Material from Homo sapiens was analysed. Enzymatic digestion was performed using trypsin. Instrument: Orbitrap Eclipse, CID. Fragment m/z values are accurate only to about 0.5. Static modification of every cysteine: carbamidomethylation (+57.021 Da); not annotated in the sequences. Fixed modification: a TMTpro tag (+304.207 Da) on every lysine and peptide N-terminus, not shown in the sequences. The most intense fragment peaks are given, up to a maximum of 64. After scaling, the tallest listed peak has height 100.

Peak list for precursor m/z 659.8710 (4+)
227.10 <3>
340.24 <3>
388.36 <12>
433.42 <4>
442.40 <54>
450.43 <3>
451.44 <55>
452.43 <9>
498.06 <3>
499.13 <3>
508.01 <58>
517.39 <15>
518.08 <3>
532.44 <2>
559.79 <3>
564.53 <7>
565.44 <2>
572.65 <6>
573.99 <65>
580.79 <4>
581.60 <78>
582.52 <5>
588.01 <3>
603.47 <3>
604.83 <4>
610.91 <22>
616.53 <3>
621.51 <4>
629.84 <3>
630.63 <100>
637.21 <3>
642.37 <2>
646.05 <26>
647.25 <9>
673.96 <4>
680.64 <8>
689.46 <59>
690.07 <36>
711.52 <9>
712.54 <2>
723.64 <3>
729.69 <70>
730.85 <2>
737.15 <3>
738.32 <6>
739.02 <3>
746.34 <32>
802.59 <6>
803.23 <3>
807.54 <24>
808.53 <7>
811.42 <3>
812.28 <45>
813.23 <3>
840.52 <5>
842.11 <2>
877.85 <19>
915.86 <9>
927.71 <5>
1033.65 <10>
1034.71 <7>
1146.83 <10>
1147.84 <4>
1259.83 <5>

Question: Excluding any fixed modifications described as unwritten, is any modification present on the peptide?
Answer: No reportable modification.

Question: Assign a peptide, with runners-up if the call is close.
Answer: NLDCPELISEFMKK
How sure: 0.99

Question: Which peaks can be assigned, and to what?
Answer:
ion	m/z
y1	451.44
y2^2	442.40
y3^2	508.01
y4^2	581.60
y5^2	646.05
y6^2	689.46
y7^2	746.34
y8^2	802.59
y10^2	915.86
y10^3	610.91
b2	532.44
b4	807.54
b6	1033.65
b6^2	517.39
b7	1146.83
b7^2	573.99
b8	1259.83
b8^2	630.63
b9^2	673.96
b11^2	812.28
b12^2	877.85
y1-H2O	433.42
b8-H2O^2	621.51
b10-H2O^2	729.69
y1 13C	452.43
b4 13C	808.53
b6 13C	1034.71
b7 13C	1147.84